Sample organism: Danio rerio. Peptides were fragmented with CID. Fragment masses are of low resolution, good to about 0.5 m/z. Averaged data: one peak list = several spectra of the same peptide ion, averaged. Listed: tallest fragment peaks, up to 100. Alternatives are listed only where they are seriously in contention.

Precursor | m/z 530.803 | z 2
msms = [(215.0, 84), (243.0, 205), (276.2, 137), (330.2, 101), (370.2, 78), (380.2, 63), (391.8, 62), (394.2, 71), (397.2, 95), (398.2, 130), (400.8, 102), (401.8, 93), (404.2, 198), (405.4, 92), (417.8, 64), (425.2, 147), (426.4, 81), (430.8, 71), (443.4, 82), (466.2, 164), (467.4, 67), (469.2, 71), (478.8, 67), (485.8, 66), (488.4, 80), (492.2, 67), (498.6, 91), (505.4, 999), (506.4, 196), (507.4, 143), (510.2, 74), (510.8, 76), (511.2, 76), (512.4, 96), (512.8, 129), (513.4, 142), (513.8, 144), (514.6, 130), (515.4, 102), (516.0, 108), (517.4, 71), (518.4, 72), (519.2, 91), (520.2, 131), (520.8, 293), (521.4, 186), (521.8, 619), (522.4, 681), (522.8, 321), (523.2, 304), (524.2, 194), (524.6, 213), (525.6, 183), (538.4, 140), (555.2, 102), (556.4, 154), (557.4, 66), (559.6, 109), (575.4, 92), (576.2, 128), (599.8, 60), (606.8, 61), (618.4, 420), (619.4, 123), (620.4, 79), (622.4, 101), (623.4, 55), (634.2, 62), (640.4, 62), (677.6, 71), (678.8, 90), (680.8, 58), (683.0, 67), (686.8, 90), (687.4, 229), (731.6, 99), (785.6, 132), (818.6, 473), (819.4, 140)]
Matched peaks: y2+ at 276.2, y3+ at 404.2, y4+ at 505.4, y5+ at 618.4, y6+ at 731.6, y7+ at 818.6, b2+ at 243.0, b3+ at 330.2, b4+ at 443.4, b5+ at 556.4, b7+ at 785.6, b4-H2O+ at 425.2, b5-H2O+ at 538.4, precursor-H2O++ at 521.8, y4+ 13C at 506.4, b5+ 13C at 557.4, y5+ 13C at 619.4, y7+ 13C at 819.4
Rank 1: LESLITQTR 0.99
Molecular formula: C45H81N13O16
Share of listed intensity explained: 38%
Bond coverage: 6 of 8